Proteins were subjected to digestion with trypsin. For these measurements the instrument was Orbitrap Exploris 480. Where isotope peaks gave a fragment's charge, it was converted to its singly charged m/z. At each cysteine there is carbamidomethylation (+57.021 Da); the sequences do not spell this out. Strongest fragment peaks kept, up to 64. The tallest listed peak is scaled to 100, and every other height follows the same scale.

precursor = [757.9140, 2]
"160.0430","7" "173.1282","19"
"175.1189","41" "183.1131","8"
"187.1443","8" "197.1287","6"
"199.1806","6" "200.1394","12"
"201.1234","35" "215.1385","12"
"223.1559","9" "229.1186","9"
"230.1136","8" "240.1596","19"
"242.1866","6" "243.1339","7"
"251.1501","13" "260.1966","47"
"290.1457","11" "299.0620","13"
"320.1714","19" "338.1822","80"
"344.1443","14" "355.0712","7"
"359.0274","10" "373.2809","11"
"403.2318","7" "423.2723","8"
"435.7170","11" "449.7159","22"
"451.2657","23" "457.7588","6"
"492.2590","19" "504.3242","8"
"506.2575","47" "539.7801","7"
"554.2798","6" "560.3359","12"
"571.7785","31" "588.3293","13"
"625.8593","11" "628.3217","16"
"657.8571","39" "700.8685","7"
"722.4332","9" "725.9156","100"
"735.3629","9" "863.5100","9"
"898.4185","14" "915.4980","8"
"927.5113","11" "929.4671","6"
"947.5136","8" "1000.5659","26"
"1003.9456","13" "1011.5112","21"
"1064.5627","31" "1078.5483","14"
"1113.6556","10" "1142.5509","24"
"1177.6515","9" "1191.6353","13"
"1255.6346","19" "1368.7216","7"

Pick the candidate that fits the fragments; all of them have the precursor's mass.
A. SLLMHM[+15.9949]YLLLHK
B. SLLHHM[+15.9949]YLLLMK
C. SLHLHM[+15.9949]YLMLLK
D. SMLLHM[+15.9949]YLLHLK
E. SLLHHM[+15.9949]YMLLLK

Pick C, SLHLHM[+15.9949]YLMLLK. b and y ions matched to peaks: 3 for A, 13 for B, 21 for C, 4 for D and 16 for E.

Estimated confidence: 99%
Labelled peaks: 173.1282 a2; 183.1131 b2-H2O; 201.1234 b2; 223.1559 internal LH-CO; 242.1866 y2-H2O; 251.1501 internal LH; 260.1966 y2; 320.1714 b3-H2O; 338.1822 b3; 373.2809 y3; 423.2723 a4; 449.7159 b7(2+); 451.2657 b4; 504.3242 y4; 506.2575 b8(2+); 571.7785 b9(2+); 588.3293 b5; 625.8593 y10-CH4SO(2+); 628.3217 b10(2+); 657.8571 y10(2+); 725.9156 prec-CH4SO(2+); 735.3629 b6; 863.5100 y7-CH4SO; 898.4185 b7; 927.5113 y7; 947.5136 b8-CH4SO; 1000.5659 y8-CH4SO; 1011.5112 b8; 1064.5627 y8; 1078.5483 b9-CH4SO; 1113.6556 y9-CH4SO; 1142.5509 b9; 1177.6515 y9; 1191.6353 b10-CH4SO; 1255.6346 b10; 1368.7216 b11